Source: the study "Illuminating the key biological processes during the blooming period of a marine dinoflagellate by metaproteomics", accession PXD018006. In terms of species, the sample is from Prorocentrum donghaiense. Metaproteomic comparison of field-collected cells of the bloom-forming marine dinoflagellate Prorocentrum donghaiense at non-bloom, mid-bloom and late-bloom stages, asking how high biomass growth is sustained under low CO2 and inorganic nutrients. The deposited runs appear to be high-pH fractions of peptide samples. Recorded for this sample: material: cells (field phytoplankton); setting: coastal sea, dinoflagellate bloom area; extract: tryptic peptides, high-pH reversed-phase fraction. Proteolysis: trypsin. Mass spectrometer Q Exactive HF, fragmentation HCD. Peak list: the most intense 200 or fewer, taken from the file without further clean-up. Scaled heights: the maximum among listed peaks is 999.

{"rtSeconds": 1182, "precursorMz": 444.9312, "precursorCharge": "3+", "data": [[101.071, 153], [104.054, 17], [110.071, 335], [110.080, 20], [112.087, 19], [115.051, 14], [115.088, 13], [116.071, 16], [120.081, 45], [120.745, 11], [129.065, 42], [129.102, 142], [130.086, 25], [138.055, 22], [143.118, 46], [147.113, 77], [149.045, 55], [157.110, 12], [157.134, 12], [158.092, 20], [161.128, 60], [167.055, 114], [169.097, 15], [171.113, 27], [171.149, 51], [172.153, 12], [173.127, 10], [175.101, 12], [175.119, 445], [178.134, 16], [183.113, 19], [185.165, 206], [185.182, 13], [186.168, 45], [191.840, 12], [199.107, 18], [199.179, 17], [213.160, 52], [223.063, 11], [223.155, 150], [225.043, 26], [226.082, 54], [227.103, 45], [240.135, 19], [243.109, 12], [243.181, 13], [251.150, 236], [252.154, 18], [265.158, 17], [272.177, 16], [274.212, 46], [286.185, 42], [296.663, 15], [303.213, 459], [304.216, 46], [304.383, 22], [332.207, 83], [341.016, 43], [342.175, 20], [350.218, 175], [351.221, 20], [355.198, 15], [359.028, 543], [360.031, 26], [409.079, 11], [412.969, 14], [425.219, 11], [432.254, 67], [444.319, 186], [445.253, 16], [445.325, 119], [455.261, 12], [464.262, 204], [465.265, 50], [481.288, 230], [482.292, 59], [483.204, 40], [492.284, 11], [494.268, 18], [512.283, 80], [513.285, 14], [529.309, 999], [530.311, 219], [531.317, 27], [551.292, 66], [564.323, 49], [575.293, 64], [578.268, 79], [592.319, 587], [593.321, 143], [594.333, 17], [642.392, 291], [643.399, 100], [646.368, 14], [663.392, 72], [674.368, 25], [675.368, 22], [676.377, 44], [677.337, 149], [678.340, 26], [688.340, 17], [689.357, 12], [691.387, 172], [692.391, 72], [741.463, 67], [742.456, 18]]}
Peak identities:
175.119,y1
303.213,y2
432.254,y3
529.309,y4
265.158,y4^2+
642.392,y5
741.463,y6
492.284,y8^2+
251.150,b2
350.218,b3
464.262,b4
592.319,b5
296.663,b5^2+
691.387,b6
157.110,y1-H2O
158.092,y1-NH3
286.185,y2-NH3
512.283,y4-NH3
332.207,b3-H2O
575.293,b5-NH3
223.155,a2
564.323,a5
663.392,a6
185.165,internal LV-CO
199.107,internal PE-CO
213.160,internal LV
227.103,internal PE
243.109,internal NQ
342.175,internal VNQ
355.198,internal PEK
455.261,internal LVNQ
101.071,immonium Q
110.071,immonium H
112.087,immonium R-NH3
186.168,internal LV-CO isotope
252.154,b2 isotope
304.216,y2 isotope
351.221,b3 isotope
465.265,b4 isotope
513.285,y4-NH3 isotope
530.311,y4 isotope
531.317,y4 2nd isotope
593.321,b5 isotope
643.399,y5 isotope
692.391,b6 isotope
What it could be:
1. HLVNQVLPEKR - near certain, 99%
Molecular formula: C59H101N19O16
Cleavages seen: 9 of 10
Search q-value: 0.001
Precursor neutral mass: 1331.772 Da
Order not shown by the fragments: H1-L2